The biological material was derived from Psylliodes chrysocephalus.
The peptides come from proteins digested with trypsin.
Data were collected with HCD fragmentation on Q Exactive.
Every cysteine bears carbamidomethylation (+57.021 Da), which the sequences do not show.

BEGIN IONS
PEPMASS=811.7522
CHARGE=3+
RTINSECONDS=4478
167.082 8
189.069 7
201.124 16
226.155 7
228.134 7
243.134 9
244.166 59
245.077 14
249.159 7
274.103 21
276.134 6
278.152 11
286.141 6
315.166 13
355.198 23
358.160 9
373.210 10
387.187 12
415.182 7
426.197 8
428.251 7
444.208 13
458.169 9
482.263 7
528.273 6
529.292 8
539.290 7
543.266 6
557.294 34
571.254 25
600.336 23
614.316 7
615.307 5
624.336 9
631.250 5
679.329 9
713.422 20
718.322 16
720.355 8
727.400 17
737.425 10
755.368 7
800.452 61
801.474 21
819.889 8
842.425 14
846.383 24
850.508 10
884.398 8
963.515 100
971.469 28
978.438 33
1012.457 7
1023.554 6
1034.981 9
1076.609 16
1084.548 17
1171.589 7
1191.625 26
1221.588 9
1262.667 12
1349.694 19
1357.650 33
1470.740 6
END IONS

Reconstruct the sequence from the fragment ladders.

The uncharged mass of the precursor at m/z 811.7522 (3+) is 2432.235 Da.

y series, read from the C-terminus, starting from water plus a proton (19.018):
y2 244.166: +225.148 = a gap, perhaps K + P
y3 373.210: +129.044 = E
y5 600.336: +227.126 = a gap, perhaps A + R, or L/I + N, or Q + V
y6 713.422: +113.086 = L/I
y7 800.452: +87.030 = S
y8 963.515: +163.063 = Y
y9 1076.609: +113.094 = L/I
y10 1191.625: +115.016 = D
y11 1262.667: +71.042 = A
y12 1349.694: +87.027 = S
Gap between the last y ion and the whole peptide (MH+): 1083.55 = a gap (residues unknown)

Start at 1.007 (a proton) and follow the b series from the N-terminus:
b 315.166: +314.159 = a gap, perhaps K + W
b 444.208: +129.042 = E
b 557.294: +113.086 = L/I
b 614.316: +57.022 = G
b 727.400: +113.084 = L/I
b 842.425: +115.025 = D
b 971.469: +129.044 = E
b 1084.548: +113.079 = L/I
b 1171.589: +87.041 = S
b 1357.650: +186.061 = a gap, perhaps W, or A + D, or E + G
b 1470.740: +113.090 = L/I

Partial sequence: {314.159}ELGLDELSADLYSL{227.126}E{225.148}. Leu and Ile weigh the same, so both are written L.

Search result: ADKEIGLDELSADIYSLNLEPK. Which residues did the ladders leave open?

314.159: ADK, 314.159 by calculation
227.126: NL, 227.127 by calculation
225.148: PK, 225.148 by calculation
Total: 2432.232 Da calculated, 2432.235 Da from the precursor.

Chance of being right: 99%
Identified fragments:
  244.166 y2
  373.210 y3
  600.336 y5
  713.422 y6
  800.452 y7
  963.515 y8
  482.263 y8^2
  1076.609 y9
  1191.625 y10
  1262.667 y11
  1349.694 y12
  315.166 b3
  444.208 b4
  557.294 b5
  614.316 b6
  727.400 b7
  842.425 b8
  971.469 b9
  1084.548 b10
  1171.589 b11
  1357.650 b13
  679.329 b13^2
  1470.740 b14
  226.155 y2-18
  355.198 y3-18
  426.197 b4-18
  539.290 b5-18
  201.124 internal LS
  228.134 internal LN
  243.134 internal EI
  245.077 internal DE
  274.103 internal SAD
  286.141 internal GLD
  358.160 internal LDE
  387.187 internal LSAD
  415.182 internal GLDE
  428.251 internal KEIG